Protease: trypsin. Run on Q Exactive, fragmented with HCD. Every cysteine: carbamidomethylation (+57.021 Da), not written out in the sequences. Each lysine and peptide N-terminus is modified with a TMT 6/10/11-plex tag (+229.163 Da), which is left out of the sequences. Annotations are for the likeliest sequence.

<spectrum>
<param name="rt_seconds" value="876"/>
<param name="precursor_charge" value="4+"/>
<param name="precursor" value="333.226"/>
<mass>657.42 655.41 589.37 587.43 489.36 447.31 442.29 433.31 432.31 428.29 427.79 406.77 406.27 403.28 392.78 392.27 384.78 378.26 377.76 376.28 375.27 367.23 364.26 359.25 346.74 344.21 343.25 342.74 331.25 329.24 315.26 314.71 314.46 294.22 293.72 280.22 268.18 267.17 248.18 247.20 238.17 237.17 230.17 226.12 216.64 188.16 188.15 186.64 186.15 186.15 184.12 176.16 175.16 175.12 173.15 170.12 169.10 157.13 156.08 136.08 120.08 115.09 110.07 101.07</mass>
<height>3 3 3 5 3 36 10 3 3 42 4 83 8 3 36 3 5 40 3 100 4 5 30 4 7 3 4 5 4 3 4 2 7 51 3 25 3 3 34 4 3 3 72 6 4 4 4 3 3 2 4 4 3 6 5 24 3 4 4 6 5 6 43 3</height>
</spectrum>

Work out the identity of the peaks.
169.10 internal-PA; 226.12 internal-PAG; 230.17 tag ion; 294.22 b1++; 342.74 b2++; 359.25 y1-NH3; 376.28 y1; 378.26 b3++; 406.77 b4++; 442.29 b5++; 447.31 y2; 587.43 b1

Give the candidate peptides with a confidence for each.
KPAGAAK
Match confidence: confident, 99%
Other candidates: nothing close

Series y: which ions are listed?
y1 and y2.

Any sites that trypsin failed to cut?
The peptide contains none.

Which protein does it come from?
Histone H1.4 (H1-4, P10412), residues 130 to 136 (shared; other genes: 1).

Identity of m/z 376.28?
The ion observed at m/z 376.28 is y1. It represents the last residue (K), charge 1+.